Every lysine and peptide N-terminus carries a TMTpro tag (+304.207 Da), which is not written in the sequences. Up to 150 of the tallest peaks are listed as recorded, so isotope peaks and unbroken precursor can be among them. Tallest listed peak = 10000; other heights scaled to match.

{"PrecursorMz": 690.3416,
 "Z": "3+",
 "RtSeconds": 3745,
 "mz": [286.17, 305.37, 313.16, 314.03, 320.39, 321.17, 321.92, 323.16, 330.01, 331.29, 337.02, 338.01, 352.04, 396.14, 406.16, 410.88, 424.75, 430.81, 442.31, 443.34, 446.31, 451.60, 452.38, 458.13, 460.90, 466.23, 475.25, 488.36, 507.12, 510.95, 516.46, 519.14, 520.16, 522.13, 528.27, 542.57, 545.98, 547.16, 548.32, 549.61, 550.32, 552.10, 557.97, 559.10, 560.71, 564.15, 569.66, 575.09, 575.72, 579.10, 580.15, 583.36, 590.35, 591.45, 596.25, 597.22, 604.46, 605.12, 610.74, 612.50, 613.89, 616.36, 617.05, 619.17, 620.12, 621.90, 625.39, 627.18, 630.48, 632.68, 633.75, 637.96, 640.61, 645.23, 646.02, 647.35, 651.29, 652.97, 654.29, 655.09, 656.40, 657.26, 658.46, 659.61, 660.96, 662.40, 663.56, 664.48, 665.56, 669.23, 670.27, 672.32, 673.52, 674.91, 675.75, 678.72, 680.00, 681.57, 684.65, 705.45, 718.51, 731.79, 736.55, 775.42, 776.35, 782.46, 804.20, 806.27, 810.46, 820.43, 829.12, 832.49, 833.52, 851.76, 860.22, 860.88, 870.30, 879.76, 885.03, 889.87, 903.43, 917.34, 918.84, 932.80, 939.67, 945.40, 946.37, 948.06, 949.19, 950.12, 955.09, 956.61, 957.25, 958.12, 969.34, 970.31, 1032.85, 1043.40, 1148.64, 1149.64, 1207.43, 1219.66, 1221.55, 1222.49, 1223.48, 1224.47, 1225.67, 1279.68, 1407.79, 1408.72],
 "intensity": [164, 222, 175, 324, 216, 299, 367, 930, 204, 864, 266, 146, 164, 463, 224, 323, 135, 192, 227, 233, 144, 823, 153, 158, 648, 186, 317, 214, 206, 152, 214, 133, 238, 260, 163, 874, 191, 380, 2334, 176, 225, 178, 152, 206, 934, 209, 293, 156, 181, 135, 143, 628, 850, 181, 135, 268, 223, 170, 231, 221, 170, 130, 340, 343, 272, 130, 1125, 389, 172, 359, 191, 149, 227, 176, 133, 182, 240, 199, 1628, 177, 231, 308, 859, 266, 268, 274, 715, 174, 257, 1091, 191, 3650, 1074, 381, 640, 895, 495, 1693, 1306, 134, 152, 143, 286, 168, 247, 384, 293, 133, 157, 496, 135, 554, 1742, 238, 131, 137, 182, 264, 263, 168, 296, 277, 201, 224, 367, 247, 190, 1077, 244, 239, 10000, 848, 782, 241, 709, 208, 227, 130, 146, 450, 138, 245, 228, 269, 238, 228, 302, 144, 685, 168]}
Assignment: TLTAEEAEEEW[Oxidation]ERR
Certainty: 0.70
Lower-ranked matches: none close
Neutral mass: 2068.003 Da
Identified fragments: {"331.29": "y2", "406.16": "b1", "560.71": "y8(2+)", "625.39": "y9(2+)", "662.40": "y4", "684.65": "precursor-18(3+)", "820.43": "b5", "832.49": "y13(2+)", "948.06": "b13(2+)", "1149.64": "b8", "1407.79": "b10", "1408.72": "b10+i"}

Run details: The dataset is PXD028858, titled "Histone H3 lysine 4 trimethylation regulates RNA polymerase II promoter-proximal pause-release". The sample is from Mus musculus. Digested with trypsin. MS/MS on Orbitrap Fusion Lumos, fragmentation by CID. Fragments were measured at unit resolution, so match them within 0.5 m/z.